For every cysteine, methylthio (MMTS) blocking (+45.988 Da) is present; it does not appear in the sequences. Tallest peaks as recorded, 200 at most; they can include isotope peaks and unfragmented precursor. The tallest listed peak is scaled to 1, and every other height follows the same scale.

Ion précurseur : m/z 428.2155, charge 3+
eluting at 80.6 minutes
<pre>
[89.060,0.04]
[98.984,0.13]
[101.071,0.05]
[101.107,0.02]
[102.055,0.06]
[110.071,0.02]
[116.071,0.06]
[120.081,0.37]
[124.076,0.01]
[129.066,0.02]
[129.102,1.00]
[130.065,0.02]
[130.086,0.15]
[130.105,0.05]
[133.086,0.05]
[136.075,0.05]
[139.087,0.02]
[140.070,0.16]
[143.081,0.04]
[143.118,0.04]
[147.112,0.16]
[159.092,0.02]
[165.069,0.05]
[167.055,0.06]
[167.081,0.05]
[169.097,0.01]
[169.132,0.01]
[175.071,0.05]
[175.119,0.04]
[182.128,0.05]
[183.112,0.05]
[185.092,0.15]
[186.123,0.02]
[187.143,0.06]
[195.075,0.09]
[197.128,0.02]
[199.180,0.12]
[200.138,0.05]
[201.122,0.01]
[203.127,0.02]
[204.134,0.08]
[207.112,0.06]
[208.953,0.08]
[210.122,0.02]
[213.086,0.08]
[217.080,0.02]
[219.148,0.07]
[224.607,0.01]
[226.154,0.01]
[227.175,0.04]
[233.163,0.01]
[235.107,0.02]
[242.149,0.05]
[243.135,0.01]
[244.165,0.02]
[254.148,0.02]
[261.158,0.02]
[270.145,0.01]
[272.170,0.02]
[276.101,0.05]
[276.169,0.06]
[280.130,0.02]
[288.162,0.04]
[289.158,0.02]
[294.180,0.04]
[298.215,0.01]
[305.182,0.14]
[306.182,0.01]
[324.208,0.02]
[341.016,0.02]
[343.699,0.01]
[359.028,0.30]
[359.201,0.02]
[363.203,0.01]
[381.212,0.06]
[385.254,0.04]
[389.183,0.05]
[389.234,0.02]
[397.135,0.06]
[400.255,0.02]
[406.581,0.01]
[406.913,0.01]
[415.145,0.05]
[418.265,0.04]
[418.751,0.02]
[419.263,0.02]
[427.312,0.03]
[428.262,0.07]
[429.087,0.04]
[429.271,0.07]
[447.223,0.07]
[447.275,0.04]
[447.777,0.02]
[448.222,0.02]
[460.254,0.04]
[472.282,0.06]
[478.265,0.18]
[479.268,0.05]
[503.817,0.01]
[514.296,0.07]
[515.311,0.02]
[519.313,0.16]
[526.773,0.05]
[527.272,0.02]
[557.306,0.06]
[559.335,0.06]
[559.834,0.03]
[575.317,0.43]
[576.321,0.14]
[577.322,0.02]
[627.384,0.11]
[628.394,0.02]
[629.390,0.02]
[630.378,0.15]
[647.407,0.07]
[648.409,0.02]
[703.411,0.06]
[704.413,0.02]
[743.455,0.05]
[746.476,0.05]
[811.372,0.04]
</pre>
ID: ETDSFKPPSFK
Chance of being right: 0.99
Modified residues: none
Molecular formula: C59H87N13O19
Mass error: +0.4 ppm
Explained intensity: 42%
Bonds covered: 7 of 10
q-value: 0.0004
Protein: Fe-S cluster assembly protein DRE2 (DRE2, P36152)
Position in protein: 178-188
Organism: Saccharomyces cerevisiae
Precursor neutral mass: 1281.625 Da
Residues whose order the peaks leave open: E1-T2, D3-F5
Labelled peaks: imm. K 101.11, a1 102.06, imm. F 120.08, y1-H2O 129.10, y1-NH3 130.09, y1-H2O isotope 130.11, y1 147.11, b2-H2O 213.09, y2-H2O 276.17, y5++ 288.16, y2 294.18, y6-NH3++ 343.70, y3-H2O 363.20, y3 381.21, b4-H2O 415.15, y4-H2O 460.25, y4 478.27, y4 isotope 479.27, y9++ 526.77, y9++ isotope 527.27, y5-H2O 557.31, y5 575.32, y5 isotope 576.32, y5 2nd isotope 577.32, y6 703.41, y6 isotope 704.41
Likely also present: M(ox)QIFVKTLTGK, 3+, precursor 427.91. Ions: y2 204.13, b2 276.10, y3 305.18, b3 389.18, y4 418.27, y5 519.31, y6 647.41, y7 746.48

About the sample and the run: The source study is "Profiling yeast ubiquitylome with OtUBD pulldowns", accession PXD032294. The sample derives from Saccharomyces cerevisiae. Enzyme: trypsin. Mass spectrometer: Q Exactive.